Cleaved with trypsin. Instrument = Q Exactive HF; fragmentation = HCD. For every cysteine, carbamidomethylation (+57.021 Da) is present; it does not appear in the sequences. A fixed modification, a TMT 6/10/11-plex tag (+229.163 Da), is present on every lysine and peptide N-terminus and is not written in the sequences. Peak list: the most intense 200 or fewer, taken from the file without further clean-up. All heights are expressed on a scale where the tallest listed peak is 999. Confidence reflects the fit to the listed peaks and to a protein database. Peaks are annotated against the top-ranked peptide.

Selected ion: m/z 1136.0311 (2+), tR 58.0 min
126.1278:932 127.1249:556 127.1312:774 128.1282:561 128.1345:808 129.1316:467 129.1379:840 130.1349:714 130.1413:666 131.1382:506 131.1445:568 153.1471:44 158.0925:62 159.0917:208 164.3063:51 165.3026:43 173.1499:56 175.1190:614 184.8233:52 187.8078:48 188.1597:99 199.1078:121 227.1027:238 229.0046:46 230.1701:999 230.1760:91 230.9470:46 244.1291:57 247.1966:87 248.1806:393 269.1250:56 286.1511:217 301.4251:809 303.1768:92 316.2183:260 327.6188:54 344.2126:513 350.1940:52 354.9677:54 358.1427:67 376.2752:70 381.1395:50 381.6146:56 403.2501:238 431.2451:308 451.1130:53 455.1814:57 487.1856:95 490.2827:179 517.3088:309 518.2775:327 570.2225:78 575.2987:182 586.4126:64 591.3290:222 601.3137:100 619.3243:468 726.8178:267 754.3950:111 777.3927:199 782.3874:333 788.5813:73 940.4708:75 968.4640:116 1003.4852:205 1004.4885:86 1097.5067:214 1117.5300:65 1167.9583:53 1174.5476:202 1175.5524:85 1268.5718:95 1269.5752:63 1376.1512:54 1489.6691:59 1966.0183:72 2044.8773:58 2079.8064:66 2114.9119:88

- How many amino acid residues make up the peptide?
  Length: 17 residues.

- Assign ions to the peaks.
  175.12 is y1 +R, 303.18 is y2 +Q, 517.31 is y4 +TL, 777.39 is y6 +ME, 1003.49 is y8 +PE, 1117.53 is y9 +N, 1174.55 is y10 +G, 1489.67 is y12 +WE, 344.21 is b1 +N, 431.25 is b2 +S, 518.28 is b3 +S, 619.32 is b4 +T, 782.39 is b5 +Y, 968.46 is b6 +W, 1097.51 is b7 +E, 1268.57 is b9 +GN, 158.09 is y1-NH3, 286.15 is y2-NH3, 601.31 is b4-H2O, 316.22 is a1, 403.25 is a2, 490.28 is a3, 591.33 is a4, 754.40 is a5, 940.47 is a6, 199.11 is int(PE-CO), 227.10 is int(PE), 269.13 is int(GNP), 358.14 is int(PEM), 487.19 is int(PEME), 159.09 is immonium W, 230.17 is cleaved tag, 126.13 is tag reporter, 127.12 is tag reporter, 127.13 is tag reporter, 128.13 is tag reporter, 128.13 is tag reporter, 129.13 is tag reporter, 129.14 is tag reporter, 130.13 is tag reporter, 130.14 is tag reporter, 131.14 is tag reporter, 131.14 is tag reporter, 1004.49 is y8 M+1, 1175.55 is y10 M+1, 1269.58 is b9 M+1

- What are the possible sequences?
  1) NSSTYWEGNPEMETLQR (confidence 99%)

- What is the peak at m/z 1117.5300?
  The peak at m/z 1117.5300 is the ion y9, which here means the last 9 residues (NPEMETLQR), charge 1+.